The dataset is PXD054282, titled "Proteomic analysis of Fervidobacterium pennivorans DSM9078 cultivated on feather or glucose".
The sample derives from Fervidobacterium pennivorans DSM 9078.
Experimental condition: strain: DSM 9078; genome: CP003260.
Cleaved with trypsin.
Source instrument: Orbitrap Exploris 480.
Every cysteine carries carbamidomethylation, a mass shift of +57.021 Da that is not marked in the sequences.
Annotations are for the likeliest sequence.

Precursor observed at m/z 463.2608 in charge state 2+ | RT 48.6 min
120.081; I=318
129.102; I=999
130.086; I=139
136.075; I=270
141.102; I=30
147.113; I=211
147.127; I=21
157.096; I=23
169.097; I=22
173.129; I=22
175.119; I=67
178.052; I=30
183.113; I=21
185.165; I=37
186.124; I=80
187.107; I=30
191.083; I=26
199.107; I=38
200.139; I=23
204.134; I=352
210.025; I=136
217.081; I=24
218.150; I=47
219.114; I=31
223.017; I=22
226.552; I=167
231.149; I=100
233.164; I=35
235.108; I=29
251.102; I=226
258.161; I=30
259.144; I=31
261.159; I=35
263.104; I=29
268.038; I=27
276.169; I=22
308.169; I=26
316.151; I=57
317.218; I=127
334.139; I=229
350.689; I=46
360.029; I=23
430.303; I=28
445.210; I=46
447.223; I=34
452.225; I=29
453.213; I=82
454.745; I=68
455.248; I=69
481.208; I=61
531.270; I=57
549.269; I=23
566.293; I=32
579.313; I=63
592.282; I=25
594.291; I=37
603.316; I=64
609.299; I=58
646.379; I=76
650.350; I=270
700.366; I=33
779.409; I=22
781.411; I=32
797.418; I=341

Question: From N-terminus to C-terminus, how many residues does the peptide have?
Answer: Peptide length = 8 residues.

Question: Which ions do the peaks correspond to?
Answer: y1 147.113 | y2 204.134 | y3 317.218 | y5 579.313 | y6 650.350 | y7 797.418 | b2 276.169 | b5 609.299 | b7 779.409 | y1-H2O 129.102 | y1-NH3 130.086 | y2-H2O 186.124 | y2-NH3 187.107 | b2-H2O 258.161 | b2-NH3 259.144 | b4-NH3 445.210 | b5-NH3 592.282 | p-NH3^2 454.745 | internal FAD 334.139 | internal ADFL 447.223 | internal FADF 481.208 | immonium F 120.081 | p-NH3^2 iso1 455.248

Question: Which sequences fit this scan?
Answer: KFADFLGK (very high)

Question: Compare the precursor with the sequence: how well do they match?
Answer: Calculated m/z 463.2607 implies an error of +0.2 ppm.

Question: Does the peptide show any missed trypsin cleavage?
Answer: 1 missed: after K1.